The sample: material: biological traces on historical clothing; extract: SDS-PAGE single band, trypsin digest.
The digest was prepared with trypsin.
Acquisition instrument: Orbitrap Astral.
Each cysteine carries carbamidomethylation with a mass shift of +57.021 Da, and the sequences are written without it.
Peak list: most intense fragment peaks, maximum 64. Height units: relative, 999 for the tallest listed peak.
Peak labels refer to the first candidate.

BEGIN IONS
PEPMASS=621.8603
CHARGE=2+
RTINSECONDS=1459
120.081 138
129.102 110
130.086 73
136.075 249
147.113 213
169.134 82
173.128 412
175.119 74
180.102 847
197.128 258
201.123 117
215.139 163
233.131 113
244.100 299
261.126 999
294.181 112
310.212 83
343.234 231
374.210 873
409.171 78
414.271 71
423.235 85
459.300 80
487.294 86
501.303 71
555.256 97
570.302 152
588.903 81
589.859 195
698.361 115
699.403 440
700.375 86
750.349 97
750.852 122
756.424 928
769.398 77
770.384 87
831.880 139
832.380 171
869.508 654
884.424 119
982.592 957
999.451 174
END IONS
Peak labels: 129.102 is y1-H2O, 130.086 is y1-NH3, 147.113 is y1, 197.128 is b2-CH4SO, 233.131 is a2, 261.126 is b2, 310.212 is b3-CH4SO, 343.234 is y3, 374.210 is b3, 414.271 is y4, 459.300 is a4, 487.294 is b4, 501.303 is y5, 589.859 is precursor-CH4SO(2+), 699.403 is y7, 756.424 is y8, 869.508 is y9, 982.592 is y10
Match: IM(ox)LLGPTSAPVK (0.70); LM(ox)LLGPTSAPVK (0.30)
Leucine and isoleucine cannot be told apart here.
Precursor neutral mass: 1241.706 Da
Further peaks fit a co-eluting peptide: ELDNAQFFTR, charge 2, m/z 620.80; its peaks: 175.119 is y1, 423.235 is y3, 570.302 is y4, 698.361 is y5, 769.398 is y6